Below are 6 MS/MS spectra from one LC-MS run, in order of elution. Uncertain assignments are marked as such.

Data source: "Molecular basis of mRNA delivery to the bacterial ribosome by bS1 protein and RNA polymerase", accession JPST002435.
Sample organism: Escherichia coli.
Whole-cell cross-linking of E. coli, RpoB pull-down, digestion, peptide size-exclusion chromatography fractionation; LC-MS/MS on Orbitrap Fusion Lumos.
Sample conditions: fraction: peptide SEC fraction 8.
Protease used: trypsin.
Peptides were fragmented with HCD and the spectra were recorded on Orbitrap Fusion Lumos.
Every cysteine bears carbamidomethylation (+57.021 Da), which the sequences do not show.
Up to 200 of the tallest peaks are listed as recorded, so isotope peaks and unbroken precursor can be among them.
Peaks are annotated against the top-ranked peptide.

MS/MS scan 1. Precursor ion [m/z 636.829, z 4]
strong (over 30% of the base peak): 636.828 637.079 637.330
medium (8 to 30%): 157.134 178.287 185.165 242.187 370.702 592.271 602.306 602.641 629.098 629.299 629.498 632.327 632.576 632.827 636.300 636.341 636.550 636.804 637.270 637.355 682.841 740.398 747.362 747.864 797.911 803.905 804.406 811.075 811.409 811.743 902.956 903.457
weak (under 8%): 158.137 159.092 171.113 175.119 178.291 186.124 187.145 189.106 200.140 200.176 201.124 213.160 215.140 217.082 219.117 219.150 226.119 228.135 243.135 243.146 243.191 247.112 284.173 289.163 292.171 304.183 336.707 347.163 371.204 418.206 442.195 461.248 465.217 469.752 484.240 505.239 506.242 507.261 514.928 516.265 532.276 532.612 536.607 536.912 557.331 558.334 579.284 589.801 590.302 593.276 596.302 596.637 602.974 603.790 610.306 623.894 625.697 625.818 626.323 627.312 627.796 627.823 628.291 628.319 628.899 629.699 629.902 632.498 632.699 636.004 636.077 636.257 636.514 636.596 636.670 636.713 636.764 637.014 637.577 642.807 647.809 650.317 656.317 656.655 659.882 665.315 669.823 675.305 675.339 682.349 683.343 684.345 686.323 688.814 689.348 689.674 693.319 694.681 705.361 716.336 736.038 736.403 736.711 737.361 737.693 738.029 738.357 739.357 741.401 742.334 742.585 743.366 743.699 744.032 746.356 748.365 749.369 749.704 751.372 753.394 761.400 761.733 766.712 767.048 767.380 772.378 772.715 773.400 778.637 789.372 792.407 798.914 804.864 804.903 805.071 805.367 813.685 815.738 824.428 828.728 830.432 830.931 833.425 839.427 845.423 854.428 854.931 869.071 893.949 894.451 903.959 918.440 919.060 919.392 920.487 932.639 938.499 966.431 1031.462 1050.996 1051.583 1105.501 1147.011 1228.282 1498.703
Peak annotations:
ion	m/z
y2 +HK	284.173
y7	918.440
y8++ +L	516.265
y9++ +F	589.801
y10++ +W	682.841
y11++ +E	747.362
y12++ +L	803.905
y13++ +T	854.428
y14++ +P	902.956
y14+++	602.306
y18+++	749.369
y20+++ +GK	811.075
b2 +LG	171.113
b7	740.398
b7++	370.702
b9 +PT	938.499
b9++	469.752
b10 +L	1051.583
y8-H2O++	507.261
y13-H2O++	845.423
y14-H2O++	893.949
b6-H2O++	304.183
b9-H2O	920.487
b12-NH3++	675.339
p-H2O++++	632.327
p-NH3++++	632.576
p++++	636.828
int(PQTD)	442.195
int(PTLEW)	627.312
imm W	159.092
b7++ iso1	371.204
y9++ iso1	590.302
y14+++ iso1	602.641
y14+++ iso2	602.974
p-NH3++++ iso1	632.827
p++++ iso1	637.079
p++++ iso2	637.330
p++++ iso3	637.577
y10++ iso1	683.343
b7 iso1	741.401
y11++ iso1	747.864
y11++ iso2	748.365
y18+++ iso1	749.704
y12++ iso1	804.406
y12++ iso2	804.903
y20+++ iso1	811.409
y20+++ iso2	811.743
y13++ iso1	854.931
y14++ iso1	903.457
y14++ iso2	903.959
Call: LGKPQTDPTLEWFLSHCHIHK
Assignment confidence: 0.99
Runners-up: none found
Monoisotopic mass: 2543.2743 Da | Intensity explained: 50% | Bonds covered: 12 of 20 | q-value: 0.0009 | Observed mass: 2543.287 Da | Stretches of unproven order: P4-D7, S15-I19, H20-K21

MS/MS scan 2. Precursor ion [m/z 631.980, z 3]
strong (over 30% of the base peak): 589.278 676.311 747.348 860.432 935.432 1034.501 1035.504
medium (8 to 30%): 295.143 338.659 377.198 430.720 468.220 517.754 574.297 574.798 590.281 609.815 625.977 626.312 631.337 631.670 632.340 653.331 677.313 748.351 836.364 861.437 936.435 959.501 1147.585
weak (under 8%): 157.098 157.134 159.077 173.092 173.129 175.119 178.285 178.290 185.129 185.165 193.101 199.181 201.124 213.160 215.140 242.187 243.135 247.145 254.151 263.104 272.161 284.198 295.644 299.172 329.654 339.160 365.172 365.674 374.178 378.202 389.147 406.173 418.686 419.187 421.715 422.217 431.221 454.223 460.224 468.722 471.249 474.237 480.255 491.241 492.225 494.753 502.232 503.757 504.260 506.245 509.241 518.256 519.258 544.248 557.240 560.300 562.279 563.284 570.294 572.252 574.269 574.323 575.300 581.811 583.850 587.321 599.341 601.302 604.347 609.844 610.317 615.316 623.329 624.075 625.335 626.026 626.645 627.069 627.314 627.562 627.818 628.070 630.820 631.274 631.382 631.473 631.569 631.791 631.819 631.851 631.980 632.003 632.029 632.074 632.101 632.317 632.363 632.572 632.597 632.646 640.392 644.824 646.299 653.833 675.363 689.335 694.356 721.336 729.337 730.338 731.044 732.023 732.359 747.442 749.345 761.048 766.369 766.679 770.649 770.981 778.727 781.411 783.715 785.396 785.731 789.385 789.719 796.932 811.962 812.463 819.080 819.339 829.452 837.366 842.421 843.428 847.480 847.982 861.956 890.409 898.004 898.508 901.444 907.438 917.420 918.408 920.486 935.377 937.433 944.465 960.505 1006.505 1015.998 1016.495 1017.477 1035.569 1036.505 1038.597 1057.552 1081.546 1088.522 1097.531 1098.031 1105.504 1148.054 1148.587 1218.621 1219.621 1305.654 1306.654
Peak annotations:
ion	m/z
y1 +R	175.119
y3 +AM	377.198
y4 +D	492.225
y5 +P	589.278
y5++	295.143
y6 +S	676.311
y6++	338.659
y7 +A	747.348
y7++	374.178
y8 +I	860.432
y8++	430.720
y9 +V	959.501
y9++	480.255
b4	460.224
b5 +N	574.269
b6 +F	721.336
b7 +D	836.364
b7++	418.686
b8 +V	935.432
b8++	468.220
b9 +V	1034.501
b9++	517.754
b10 +I	1147.585
b10++	574.297
b11 +A	1218.621
b11++	609.815
b12 +S	1305.654
b12++	653.331
y5-NH3	572.252
y6-H2O++	329.654
y7-H2O	729.337
y7-H2O++	365.172
y8-H2O	842.421
y8-H2O++	421.715
y9-H2O++	471.249
b5-NH3	557.240
b7-NH3	819.339
b8-H2O	917.420
b8-NH3	918.408
b9-NH3	1017.477
b9-NH3++	509.241
b11-NH3++	601.302
b12-NH3++	644.824
a8	907.438
a9	1006.505
p-H2O+++	625.977
p+++	631.980
int(IA-CO)	157.134
int(AS)	159.077
int(IA)	185.129
int(VI-CO)	185.165
int(VI)	213.160
int(IAS-H2O)	254.151
int(FD)	263.104
int(IAS)	272.161
int(VIA)	284.198
int(E(+14.02)MN)	389.147
y5++ iso1	295.644
y6++ iso1	339.160
y7-H2O++ iso1	365.674
y3 iso1	378.202
b7++ iso1	419.187
y8-H2O++ iso1	422.217
y8++ iso1	431.221
b8++ iso1	468.722
b9++ iso1	518.256
b10++ iso1	574.798
b10++ iso2	575.300
y5 iso1	590.281
b11++ iso1	610.317
p-H2O+++ iso1	626.312
p-H2O+++ iso2	626.645
b12++ iso1	653.833
y6 iso1	677.313
y7-H2O iso1	730.338
y7 iso1	748.351
b7 iso1	837.366
y8-H2O iso1	843.428
y8 iso1	861.437
b8 iso1	936.435
b8 iso2	937.433
y9 iso1	960.505
b9 iso1	1035.504
b9 iso2	1036.505
b10 iso1	1148.587
b11 iso1	1219.621
b12 iso1	1306.654
Call: KGE(+14.02)MNFDVVIASPDAMR
Assignment confidence: 0.80
Runners-up: K(+14.02)GEMNFDVVIASPDAMR - 0.10
These differ only in where the modification sits.
Observed mass: 1892.918 Da

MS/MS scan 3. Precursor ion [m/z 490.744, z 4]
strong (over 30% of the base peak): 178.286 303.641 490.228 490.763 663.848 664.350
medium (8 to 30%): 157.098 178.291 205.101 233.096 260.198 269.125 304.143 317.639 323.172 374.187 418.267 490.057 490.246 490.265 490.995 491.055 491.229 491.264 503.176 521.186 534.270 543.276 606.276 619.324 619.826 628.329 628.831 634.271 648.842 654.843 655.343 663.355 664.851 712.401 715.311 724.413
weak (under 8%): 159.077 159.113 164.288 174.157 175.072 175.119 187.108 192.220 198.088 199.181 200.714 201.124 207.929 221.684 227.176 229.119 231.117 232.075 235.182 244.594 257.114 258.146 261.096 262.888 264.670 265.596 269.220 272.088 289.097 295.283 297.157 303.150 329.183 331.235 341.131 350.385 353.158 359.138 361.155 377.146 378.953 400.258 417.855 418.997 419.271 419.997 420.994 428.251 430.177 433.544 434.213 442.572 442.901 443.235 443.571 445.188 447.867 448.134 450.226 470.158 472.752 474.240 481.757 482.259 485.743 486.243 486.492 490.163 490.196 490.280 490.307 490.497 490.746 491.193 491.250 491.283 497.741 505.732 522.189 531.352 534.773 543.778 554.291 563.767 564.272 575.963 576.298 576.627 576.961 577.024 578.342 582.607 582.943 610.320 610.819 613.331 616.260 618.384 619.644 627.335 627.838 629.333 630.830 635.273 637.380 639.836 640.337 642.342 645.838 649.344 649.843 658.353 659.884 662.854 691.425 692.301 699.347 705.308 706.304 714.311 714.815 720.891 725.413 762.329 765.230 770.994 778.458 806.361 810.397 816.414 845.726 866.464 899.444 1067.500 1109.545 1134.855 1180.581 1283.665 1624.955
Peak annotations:
ion	m/z
y2 +IK	260.198
y3 +A	331.235
y4 +S	418.267
y5 +L	531.352
y6 +S	618.384
y9 +AAD(+23.96)	899.444
y9++	450.226
y11++ +SV	543.276
y13++ +GL	628.329
y14++ +A	663.848
b2 +TM	233.096
b5 +ACG	521.186
b6 +I	634.271
b7 +A	705.308
b8 +G	762.329
y4-H2O	400.258
y4-NH3++	201.124
y8-H2O	810.397
y11-H2O++	534.270
y13-H2O++	619.324
y14-H2O++	654.843
b5-H2O	503.176
b6-H2O	616.260
a2	205.101
a6	606.276
p-H2O++++	486.243
p++++	490.746
int(SA)	159.077
int(SV-CO)	159.113
int(SV)	187.108
int(AC)	232.075
int(GLS)	258.146
int(ACG)	289.097
int(AGLS)	329.183
y4 iso1	419.271
p-H2O++++ iso1	486.492
p++++ iso1	490.995
b5 iso1	522.189
y11-H2O++ iso1	534.773
y11++ iso1	543.778
y13-H2O++ iso1	619.826
y13++ iso1	628.831
y13++ iso2	629.333
b6 iso1	635.273
y14-H2O++ iso1	655.343
y14++ iso1	664.350
y14++ iso2	664.851
Call: TMACGIAGLSVAADSLSAIK, carrying an aluminium ion in place of three protons (+23.958 Da) at an undetermined site
Assignment confidence: 0.90
Runners-up: none found
Observed mass: 1958.947 Da

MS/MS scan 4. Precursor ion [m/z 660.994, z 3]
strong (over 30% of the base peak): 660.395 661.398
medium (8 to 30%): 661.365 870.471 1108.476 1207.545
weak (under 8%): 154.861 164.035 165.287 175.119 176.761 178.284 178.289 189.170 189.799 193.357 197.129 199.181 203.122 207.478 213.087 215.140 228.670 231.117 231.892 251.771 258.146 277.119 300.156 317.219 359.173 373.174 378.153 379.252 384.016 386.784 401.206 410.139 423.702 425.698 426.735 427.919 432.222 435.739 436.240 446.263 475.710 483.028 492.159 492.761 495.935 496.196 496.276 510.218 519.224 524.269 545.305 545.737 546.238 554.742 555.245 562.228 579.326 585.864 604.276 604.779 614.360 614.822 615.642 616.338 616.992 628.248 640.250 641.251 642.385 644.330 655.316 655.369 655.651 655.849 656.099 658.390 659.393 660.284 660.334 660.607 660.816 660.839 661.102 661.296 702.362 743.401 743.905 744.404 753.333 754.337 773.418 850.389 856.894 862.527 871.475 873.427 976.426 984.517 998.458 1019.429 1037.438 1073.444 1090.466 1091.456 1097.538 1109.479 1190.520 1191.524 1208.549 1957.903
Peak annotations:
ion	m/z
y1 +R	175.119
y3 +EQ	432.222
y4 +L	545.305
y5 +L	658.390
y6 +D	773.418
y7 +P	870.471
y7++	435.739
y8 +N	984.517
y8++	492.761
y10++ +PF	614.822
b2 +MV	231.117
b3 +M(+15.99)	378.153
b5 +FD	640.250
b6 +L	753.333
b7 +P	850.389
y7-H2O++	426.735
a2	203.122
p-NH3+++	655.316
int(PFN)	359.173
int(M(+15.99)FD)	410.139
y7++ iso1	436.240
b5 iso1	641.251
p-NH3+++ iso1	655.651
y5 iso1	659.393
b6 iso1	754.337
y7 iso1	871.475
Call: MVM(+15.99)FDLPFNPDLLEQR
Assignment confidence: 0.95
Runners-up: none found
Monoisotopic mass: 1979.9485 Da | Intensity explained: 16% | Bonds covered: 12 of 15 | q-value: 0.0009 | Observed mass: 1979.960 Da | Stretches of unproven order: M1-V2, F4-D5, E14-Q15

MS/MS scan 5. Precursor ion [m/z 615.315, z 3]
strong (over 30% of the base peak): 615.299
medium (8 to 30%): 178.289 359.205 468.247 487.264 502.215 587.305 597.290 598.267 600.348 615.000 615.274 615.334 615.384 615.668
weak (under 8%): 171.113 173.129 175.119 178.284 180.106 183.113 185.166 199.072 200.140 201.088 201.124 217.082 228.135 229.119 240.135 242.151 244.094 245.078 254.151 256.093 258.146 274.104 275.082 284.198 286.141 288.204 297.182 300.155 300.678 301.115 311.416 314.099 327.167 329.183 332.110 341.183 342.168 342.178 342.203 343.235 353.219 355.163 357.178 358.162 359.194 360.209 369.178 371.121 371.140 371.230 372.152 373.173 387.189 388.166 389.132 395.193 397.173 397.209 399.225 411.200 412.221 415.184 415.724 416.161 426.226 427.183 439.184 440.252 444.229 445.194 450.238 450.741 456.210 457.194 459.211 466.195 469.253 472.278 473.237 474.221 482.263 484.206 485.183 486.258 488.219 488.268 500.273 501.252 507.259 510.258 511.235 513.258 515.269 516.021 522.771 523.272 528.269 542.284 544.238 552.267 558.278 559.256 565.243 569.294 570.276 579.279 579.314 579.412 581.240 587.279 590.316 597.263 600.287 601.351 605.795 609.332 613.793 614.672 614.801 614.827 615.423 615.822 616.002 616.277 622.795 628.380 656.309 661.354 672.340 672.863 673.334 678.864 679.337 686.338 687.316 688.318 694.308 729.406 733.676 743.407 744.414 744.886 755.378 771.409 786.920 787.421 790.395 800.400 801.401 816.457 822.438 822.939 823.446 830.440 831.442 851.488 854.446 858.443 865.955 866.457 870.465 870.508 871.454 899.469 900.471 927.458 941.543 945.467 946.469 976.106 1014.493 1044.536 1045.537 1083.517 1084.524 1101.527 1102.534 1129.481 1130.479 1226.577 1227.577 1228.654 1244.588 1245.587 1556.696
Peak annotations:
ion	m/z
y1 +R	175.119
y3 +PS	359.205
y3++	180.106
y4 +Q	487.264
y5 +L	600.348
y5++	300.678
y6 +E(+14.02)	743.407
y7 +S	830.440
y7++	415.724
y8 +D	945.467
y8++	473.237
y9 +V	1044.536
y9++	522.771
y10++ +L	579.314
y11 +A	1228.654
y12++ +Q	678.864
y15++ +DLM	858.443
b3 +GAD	244.094
b4 +L	357.178
b5 +M	488.219
b7 +QA	687.316
b8 +L	800.400
b9 +V	899.469
b10 +D	1014.493
b11 +S	1101.527
b12 +E(+14.02)	1244.588
y3-NH3	342.178
y4-H2O	469.253
y8-H2O	927.458
b6-H2O	598.267
b11-H2O	1083.517
b12-H2O	1226.577
a4	329.183
int(ALV)	284.198
int(ADL)	300.155
int(ALVD)	399.225
int(LMQA)	444.229
int(VDSE(+14.02))	445.194
int(DSE(+14.02)L)	459.211
int(E(+14.02)LQP)	482.263
y3 iso1	360.209
y4 iso1	488.268
y9++ iso1	523.272
y5 iso1	601.351
b7 iso1	688.318
y6 iso1	744.414
b8 iso1	801.401
y7 iso1	831.442
b9 iso1	900.471
y8 iso1	946.469
y9 iso1	1045.537
b11-H2O iso1	1084.524
b11 iso1	1102.534
b12-H2O iso1	1227.577
b12 iso1	1245.587
Call: GADLMQALVDSE(+14.02)LQPSR
Assignment confidence: 0.90
Runners-up: none found
Monoisotopic mass: 1842.9146 Da | Intensity explained: 21% | Bonds covered: 14 of 16 | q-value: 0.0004 | Observed mass: 1842.923 Da | Stretches of unproven order: G1-A2, P15-S16

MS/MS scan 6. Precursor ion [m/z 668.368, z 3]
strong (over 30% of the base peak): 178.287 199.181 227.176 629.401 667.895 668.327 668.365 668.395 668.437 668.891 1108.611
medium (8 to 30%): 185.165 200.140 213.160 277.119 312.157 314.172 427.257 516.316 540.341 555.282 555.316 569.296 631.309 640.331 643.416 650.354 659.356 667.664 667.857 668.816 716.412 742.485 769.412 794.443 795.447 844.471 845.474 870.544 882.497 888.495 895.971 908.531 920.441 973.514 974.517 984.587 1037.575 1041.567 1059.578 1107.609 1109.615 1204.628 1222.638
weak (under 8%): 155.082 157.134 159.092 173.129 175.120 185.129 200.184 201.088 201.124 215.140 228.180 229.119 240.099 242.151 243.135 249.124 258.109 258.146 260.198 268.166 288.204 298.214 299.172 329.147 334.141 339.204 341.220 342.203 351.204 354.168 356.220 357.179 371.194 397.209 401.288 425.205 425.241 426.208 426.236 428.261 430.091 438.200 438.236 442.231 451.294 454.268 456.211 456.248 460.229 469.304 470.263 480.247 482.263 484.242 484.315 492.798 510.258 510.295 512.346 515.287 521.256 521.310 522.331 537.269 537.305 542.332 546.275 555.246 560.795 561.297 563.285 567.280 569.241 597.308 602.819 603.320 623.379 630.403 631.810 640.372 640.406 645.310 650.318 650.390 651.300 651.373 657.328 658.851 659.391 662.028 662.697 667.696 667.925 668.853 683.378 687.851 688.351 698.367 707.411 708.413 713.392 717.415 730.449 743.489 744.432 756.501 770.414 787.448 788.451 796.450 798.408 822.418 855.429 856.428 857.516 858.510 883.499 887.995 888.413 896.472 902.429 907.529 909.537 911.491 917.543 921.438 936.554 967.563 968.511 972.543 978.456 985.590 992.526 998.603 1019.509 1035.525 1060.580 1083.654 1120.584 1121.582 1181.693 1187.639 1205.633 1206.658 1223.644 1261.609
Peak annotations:
ion	m/z
y1 +R	175.120
y2 +L	288.204
y3 +I	401.288
y4 +D	516.316
y5 +L	629.401
y6 +L	742.485
y7 +Q	870.544
y8 +N	984.587
y8++	492.798
y9 +V	1083.654
y9++	542.332
y15++	895.971
b2 +VL	213.160
b6	645.310
b8 +FQ	920.441
b9 +V	1019.509
b11 +NQ	1261.609
y8-NH3	967.563
b4-H2O	425.241
b8-H2O	902.429
a2	185.165
p-NH3+++	662.697
p+++	668.365
y5 iso1	630.403
y6 iso1	743.489
y15++ iso1	896.472
b8 iso1	921.438
y8 iso1	985.590
Call: VLSE(+14.02)SDFQVNQLLDILR
Assignment confidence: 0.60
Runners-up: VLSESD(+14.02)FQVNQLLDILR - 0.25
These differ only in where the modification sits.
Observed mass: 2002.082 Da